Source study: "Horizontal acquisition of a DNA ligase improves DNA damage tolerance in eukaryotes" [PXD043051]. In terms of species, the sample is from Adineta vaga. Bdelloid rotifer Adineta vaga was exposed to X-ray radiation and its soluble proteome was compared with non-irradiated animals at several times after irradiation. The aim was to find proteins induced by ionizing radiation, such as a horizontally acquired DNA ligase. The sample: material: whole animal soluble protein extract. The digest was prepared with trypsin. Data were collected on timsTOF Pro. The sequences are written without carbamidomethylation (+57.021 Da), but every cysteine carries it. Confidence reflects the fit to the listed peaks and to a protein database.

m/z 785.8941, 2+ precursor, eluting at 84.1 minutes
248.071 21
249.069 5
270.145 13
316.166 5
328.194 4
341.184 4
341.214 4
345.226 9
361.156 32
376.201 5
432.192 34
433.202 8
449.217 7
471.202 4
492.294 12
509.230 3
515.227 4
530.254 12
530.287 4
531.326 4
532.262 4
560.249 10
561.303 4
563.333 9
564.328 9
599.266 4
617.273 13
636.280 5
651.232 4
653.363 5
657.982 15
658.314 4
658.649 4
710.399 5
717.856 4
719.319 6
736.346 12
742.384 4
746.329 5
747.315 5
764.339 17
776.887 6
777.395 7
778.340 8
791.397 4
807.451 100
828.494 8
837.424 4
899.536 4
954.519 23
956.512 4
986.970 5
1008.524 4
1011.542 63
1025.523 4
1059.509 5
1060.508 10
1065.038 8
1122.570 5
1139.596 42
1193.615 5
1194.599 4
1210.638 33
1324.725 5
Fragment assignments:
345.226	y3
492.294	y4
563.333	y5
710.399	y6
807.451	y7
954.519	y8
1011.542	y9
1139.596	y10
1210.638	y11
742.384	y13^2
248.071	b2
361.156	b3
432.192	b4
560.249	b5
617.273	b6
764.339	b7
328.194	y3-NH3
1122.570	y10-NH3
1193.615	y11-NH3
599.266	b6-H2O
746.329	b7-H2O
747.315	b7-NH3
736.346	a7
776.887	precursor-H2O^2
316.166	int PFA
449.217	int GFPF
777.395	precursor-H2O^2 iso1
Candidate: SCLAQGFPFAFGLR (prob. 99%)
Chemical formula: C73H107N19O18S | Mass error: -1.6 ppm | Explained intensity: 70% | Bond coverage: 11 of 13 | Residues whose order the peaks leave open: G12-R14